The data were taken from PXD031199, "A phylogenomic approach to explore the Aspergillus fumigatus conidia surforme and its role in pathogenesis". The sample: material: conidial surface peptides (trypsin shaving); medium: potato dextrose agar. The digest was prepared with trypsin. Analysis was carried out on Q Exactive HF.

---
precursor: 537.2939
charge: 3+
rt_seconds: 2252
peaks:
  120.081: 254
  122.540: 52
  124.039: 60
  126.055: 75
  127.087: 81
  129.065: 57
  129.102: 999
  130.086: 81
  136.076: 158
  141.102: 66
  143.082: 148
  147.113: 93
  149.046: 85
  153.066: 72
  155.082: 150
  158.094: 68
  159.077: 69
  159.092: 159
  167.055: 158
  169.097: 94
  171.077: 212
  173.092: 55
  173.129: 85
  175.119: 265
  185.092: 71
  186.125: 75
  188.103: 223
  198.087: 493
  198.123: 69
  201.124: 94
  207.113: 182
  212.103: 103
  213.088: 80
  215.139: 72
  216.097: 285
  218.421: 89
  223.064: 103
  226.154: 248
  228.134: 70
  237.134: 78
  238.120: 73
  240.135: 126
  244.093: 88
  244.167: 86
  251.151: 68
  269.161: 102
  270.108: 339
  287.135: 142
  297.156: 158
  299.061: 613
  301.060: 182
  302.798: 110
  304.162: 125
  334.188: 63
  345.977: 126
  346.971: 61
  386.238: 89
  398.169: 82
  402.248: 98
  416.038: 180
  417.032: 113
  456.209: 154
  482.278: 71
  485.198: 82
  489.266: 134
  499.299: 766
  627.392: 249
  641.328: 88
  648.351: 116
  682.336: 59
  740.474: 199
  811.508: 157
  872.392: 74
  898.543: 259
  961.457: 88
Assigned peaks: y1-NH3 at 158.094 | y1 at 175.119 | a2 at 188.103 | b2-H2O at 198.087 | int. PGG at 212.103 | b2 at 216.097 | int. GGL at 228.134 | int. PGD at 270.108 | int. QSA at 287.135 | b3-H2O at 297.156 | int. PGDQ at 398.169 | y4 at 402.248 | y5-NH3 at 482.278 | int. PGDQS at 485.198 | y5 at 499.299 | y6 at 627.392 | y13++ at 648.351 | y7 at 740.474 | y8 at 811.508 | y9 at 898.543
Hits:
1. NTVPGDQSALKPGGLR [very high]
Molecular formula: C68H116N22O23; Calculated mass: 1608.8584 Da; Precursor neutral mass: 1608.860 Da; Residues the ladder does not order: N1-T2, P4-Q7, G13-L15